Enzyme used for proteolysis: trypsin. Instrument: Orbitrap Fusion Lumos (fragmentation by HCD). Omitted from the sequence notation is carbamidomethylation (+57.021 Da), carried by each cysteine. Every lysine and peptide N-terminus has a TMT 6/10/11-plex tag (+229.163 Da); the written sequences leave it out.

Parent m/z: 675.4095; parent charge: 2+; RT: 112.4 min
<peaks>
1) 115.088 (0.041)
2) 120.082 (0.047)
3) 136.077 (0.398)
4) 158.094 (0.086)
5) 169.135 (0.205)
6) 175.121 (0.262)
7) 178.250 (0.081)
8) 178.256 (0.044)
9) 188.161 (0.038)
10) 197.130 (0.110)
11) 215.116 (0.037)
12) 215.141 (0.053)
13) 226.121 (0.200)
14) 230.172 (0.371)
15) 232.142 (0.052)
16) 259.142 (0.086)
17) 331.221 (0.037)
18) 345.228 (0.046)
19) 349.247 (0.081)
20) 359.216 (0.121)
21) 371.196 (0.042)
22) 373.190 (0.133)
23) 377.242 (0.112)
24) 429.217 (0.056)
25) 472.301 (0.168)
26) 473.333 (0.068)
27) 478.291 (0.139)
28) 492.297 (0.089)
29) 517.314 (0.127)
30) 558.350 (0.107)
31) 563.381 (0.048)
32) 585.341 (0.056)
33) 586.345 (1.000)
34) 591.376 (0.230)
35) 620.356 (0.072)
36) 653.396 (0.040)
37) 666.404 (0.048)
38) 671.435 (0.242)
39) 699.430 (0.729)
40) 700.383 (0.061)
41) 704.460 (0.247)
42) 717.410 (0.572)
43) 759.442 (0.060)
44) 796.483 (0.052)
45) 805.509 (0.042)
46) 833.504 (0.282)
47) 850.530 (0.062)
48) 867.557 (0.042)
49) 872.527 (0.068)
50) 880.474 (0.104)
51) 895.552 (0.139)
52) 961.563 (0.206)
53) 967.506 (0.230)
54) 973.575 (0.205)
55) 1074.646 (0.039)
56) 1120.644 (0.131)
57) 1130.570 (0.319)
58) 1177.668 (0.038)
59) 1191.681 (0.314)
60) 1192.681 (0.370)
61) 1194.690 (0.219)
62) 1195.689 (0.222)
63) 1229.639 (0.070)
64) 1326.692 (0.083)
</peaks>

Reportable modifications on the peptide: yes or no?
No modification to report.

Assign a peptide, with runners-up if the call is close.
1) FTLLEQLTR: 99%

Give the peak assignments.
imm F = 120.082 | y1-NH3+ = 158.094 | y1+ = 175.121 | cleaved tag = 230.172 | y2-NH3+ = 259.142 | a1+ = 349.247 | int LEQ = 371.196 | b1+ = 377.242 | b2+ = 478.291 | y4+ = 517.314 | a3+ = 563.381 | b3+ = 591.376 | precursor-H2O++ = 666.404 | b4+ = 704.460 | y6+ = 759.442 | a5+ = 805.509 | b5+ = 833.504 | y7+ = 872.527 | b6+ = 961.563 | y8+ = 973.575 | b7+ = 1074.646
Probable second peptide in the scan: ELNIPVYSYPQFLGR (3+), giving y2+ = 232.142 | y3+ = 345.228 | b2+ = 472.301 | y4+ = 492.297 | b3+ = 586.345 | y5+ = 620.356 | b4+ = 699.430 | y6+ = 717.410 | b5+ = 796.483 | y7+ = 880.474 | b6+ = 895.552 | y8+ = 967.506 | y9+ = 1130.570 | y10+ = 1229.639 | y11+ = 1326.692